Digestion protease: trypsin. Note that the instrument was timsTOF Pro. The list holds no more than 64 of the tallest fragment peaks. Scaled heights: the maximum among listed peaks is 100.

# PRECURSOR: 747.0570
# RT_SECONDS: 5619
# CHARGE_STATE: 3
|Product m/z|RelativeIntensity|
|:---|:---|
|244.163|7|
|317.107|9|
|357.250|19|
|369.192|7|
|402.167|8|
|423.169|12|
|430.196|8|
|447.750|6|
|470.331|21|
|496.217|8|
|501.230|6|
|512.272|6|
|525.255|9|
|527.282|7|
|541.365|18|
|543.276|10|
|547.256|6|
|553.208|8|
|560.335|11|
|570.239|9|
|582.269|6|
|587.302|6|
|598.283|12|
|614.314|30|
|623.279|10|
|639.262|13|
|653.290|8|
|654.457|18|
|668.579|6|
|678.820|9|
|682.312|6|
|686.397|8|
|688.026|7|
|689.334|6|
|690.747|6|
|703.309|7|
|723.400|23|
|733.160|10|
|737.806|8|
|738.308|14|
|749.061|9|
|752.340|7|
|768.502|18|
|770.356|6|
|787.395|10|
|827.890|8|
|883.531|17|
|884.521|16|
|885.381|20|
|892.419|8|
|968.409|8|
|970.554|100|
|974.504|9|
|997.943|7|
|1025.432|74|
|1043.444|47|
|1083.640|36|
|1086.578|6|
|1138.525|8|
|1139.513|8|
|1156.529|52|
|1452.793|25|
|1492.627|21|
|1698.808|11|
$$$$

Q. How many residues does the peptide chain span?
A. Residues: 20.

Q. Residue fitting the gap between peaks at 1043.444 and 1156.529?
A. The gap is 113.085, which matches leucine or isoleucine (L/I), residue mass 113.084.

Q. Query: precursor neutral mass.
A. A neutral mass of 2238.149 Da follows from (m/z − 1.00728) × 3.

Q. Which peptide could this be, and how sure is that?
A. {"FM[Oxidation]QFSLDTGIISDNIAILPK": "near certain"}

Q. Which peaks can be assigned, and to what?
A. y2 244.163, int. SDN 317.107, y3 357.250, b3 423.169, int. ISDN 430.196, y4 470.331, y5 541.365, b4-NH3 553.208, b4 570.239, b5-H2O 639.262, y6 654.457, b6-H2O 752.340, y7 768.502, b6 770.356, y8 883.531, b7 885.381, b8-H2O 968.409, y9 970.554, b9-H2O 1025.432, b9 1043.444, y10 1083.640, b10-H2O 1138.525, b10-NH3 1139.513, b10 1156.529, y14-NH3 1452.793, b15 1698.808

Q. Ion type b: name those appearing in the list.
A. b3, b4, b6, b7, b9, b10 and b15.

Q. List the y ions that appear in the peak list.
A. y2, y3, y4, y5, y6, y7, y8, y9 and y10.

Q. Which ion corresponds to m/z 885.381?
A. What appears at m/z 885.381 is b7, namely the first 7 residues (FMQFSLD), charge 1+.

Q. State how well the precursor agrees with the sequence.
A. Expected m/z 747.0608; deviation -5.1 ppm.